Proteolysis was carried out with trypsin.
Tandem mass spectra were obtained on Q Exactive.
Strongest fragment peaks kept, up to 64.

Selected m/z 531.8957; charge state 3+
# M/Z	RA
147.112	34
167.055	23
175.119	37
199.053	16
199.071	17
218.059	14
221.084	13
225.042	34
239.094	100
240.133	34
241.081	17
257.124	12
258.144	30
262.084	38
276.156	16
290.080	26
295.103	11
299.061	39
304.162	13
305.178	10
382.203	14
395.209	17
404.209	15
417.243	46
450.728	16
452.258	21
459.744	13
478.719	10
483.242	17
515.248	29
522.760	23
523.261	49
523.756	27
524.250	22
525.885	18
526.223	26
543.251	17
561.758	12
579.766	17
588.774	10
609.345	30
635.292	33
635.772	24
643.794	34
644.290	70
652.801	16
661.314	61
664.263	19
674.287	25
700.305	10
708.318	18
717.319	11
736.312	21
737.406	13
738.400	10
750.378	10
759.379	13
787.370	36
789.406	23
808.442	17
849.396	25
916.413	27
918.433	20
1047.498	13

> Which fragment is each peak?
644.290 = y5-NH3; 661.314 = y5; 417.243 = y3; 262.084 = a2; 175.119 = y1; 643.794 = y10-H2O(2+); 515.248 = y4-NH3; 290.080 = b2; 526.223 = parent-NH3(3+); 789.406 = y6; 524.250 = y8(2+); 525.885 = parent-H2O(3+); 708.318 = y11-H2O(2+); 579.766 = y9-H2O(2+); 395.209 = y6(2+); 450.728 = y7-H2O(2+); 652.801 = y10(2+); 1047.498 = y8; 304.162 = y2; 717.319 = y11(2+); 588.774 = y9(2+)

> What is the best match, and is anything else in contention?
C(cam)EQEEEKEDLER
Confidence in the match: 99%